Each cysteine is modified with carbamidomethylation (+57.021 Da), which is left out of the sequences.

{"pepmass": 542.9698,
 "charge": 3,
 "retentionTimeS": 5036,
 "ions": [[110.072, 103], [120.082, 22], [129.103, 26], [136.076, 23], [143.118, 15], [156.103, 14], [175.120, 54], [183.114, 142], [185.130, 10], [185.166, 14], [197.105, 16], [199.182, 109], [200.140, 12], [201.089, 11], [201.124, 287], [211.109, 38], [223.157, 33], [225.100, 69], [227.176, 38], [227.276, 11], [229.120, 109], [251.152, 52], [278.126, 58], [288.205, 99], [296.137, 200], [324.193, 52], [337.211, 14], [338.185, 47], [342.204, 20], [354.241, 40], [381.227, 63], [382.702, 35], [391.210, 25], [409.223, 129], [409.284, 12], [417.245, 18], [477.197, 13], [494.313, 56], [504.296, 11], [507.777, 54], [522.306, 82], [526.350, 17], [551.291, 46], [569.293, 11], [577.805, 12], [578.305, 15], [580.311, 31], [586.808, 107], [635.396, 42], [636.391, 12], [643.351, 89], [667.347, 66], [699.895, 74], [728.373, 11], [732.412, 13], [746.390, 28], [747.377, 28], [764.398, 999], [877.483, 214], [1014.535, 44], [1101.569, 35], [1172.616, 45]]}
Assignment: Q(deam)VLIASHLPSYELR (near certain, 99%)
Precursor error: +6.1 ppm; Backbone bonds with an ion: 12 of 13
Matched peaks: 110.072 -> H immonium | 136.076 -> Y immonium | 175.120 -> y1 | 185.130 -> internal IA | 197.105 -> internal SH-CO | 199.182 -> internal LI-CO | 201.124 -> a2 | 211.109 -> b2-H2O | 223.157 -> internal HL-CO | 225.100 -> internal SH | 227.176 -> internal LI | 229.120 -> b2 | 251.152 -> internal HL | 278.126 -> internal ASH-H2O | 288.205 -> y2 | 296.137 -> internal ASH | 324.193 -> b3-H2O | 338.185 -> internal SHL | 342.204 -> b3 | 382.702 -> y6++ | 409.223 -> internal IASH | 417.245 -> y3 | 477.197 -> internal PSYE | 507.777 -> y8++ | 551.291 -> y9++ | 577.805 -> y10-H2O++ | 578.305 -> y10-H2O++ iso1 | 580.311 -> y4 | 586.808 -> y10++ | 643.351 -> y11++ | 667.347 -> y5 | 699.895 -> y12++ | 732.412 -> b7-H2O | 746.390 -> y6-H2O | 747.377 -> y6-NH3 | 764.398 -> y6 | 877.483 -> y7 | 1014.535 -> y8 | 1101.569 -> y9 | 1172.616 -> y10

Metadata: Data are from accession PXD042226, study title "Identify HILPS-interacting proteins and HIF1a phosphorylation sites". Sample: Homo sapiens. The protease here was trypsin. Recorded with HCD fragmentation (instrument: Q Exactive).